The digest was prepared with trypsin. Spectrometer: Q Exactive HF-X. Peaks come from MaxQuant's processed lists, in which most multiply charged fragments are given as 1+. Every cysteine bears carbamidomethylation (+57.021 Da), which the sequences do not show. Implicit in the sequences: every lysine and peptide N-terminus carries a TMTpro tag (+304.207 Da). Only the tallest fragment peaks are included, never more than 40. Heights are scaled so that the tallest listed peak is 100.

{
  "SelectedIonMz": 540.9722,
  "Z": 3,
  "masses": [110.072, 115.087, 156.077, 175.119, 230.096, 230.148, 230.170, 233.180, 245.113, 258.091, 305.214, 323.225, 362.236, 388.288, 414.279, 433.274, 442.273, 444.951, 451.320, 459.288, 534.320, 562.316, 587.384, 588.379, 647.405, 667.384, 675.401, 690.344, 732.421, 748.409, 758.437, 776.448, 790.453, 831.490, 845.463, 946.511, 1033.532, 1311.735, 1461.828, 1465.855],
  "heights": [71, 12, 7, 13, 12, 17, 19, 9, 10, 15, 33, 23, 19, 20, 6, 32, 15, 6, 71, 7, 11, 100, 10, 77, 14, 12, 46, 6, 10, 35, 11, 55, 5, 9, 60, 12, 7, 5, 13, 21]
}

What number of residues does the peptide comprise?
Residues: 8.

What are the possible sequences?
QEITPCHK
Match probability: 99%

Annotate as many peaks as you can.
562.32	b2
588.38	y2
110.07	imm H
451.32	y1
845.46	y4
776.45	b4
675.40	b3
748.41	y3
305.21	whole tag
433.27	b1
258.09	internal-PC
647.41	a3
946.51	y5
230.10	internal-PC-CO
534.32	a2
758.44	b4-H2O
1033.53	b6

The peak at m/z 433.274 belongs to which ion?
m/z 433.274, ion b1, the first residue (Q), charge 1+.

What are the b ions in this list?
b1, b2, b3, b4 and b6.

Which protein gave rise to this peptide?
Synaptopodin-2 (SYNPO2, A0A9F2R280), residues 157 to 164.